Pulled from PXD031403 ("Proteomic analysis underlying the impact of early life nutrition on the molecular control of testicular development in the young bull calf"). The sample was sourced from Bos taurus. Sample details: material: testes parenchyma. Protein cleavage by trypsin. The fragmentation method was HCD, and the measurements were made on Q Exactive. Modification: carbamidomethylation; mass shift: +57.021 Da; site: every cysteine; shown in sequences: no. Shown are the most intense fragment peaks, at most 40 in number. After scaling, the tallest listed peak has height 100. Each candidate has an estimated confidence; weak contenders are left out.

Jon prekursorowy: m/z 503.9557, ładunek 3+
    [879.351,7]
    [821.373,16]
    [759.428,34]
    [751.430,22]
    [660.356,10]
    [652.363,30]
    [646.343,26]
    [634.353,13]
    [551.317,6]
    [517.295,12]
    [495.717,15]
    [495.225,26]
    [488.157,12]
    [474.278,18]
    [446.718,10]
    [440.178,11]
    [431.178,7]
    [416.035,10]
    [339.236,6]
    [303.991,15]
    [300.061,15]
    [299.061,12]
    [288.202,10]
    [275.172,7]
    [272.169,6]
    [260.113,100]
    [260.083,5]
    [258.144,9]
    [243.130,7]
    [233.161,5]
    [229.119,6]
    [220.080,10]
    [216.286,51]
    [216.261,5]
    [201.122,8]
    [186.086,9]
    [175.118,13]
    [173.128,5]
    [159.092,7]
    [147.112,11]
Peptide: KPLPDTVLEELQK
Reliability: 0.99
Modifications: none
Formula: C68H116N16O22
Matched intensity: 29%
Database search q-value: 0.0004
Protein match: Superkiller complex protein 3 (SKIC3, A0A3Q1M8Y4)
Residues: 1587-1599
Species: Bos taurus
Assignments: y1 147.11, y2 275.17, y4 517.30, y5 646.34, y6 759.43, b3 339.24, b5 551.32, b6 652.36, b7 751.43, y2-NH3 258.14, b6-H2O 634.35